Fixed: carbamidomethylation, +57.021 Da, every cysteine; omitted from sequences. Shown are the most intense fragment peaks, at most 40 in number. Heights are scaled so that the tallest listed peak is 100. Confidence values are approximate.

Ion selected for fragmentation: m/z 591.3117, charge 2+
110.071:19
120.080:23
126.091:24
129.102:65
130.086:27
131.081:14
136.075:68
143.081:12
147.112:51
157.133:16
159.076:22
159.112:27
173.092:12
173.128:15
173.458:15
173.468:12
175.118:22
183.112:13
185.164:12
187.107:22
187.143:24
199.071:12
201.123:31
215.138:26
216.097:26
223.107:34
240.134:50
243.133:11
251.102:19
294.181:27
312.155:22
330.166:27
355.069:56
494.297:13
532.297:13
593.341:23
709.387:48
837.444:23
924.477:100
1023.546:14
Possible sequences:
  ASVSQSQTVFK, 0.99
PTMs: none
Formula: C51H84N14O18
Calculated monoisotopic mass: 1180.6088 Da
Mass error: +0.0 ppm
Bonds covered: 7 of 10
Annotation: Imm-F at 120.080 | y1-H2O at 129.102 | y1-NH3 at 130.086 | a2 at 131.081 | y1 at 147.112 | b2 at 159.076 | b3-H2O at 240.134 | y2 at 294.181 | y4 at 494.297 | y6 at 709.387 | y7 at 837.444 | y8 at 924.477 | y9 at 1023.546

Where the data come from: Enzymatic digestion was performed using trypsin. The peptide ions were fragmented by HCD; the mass spectrometer was Orbitrap Fusion.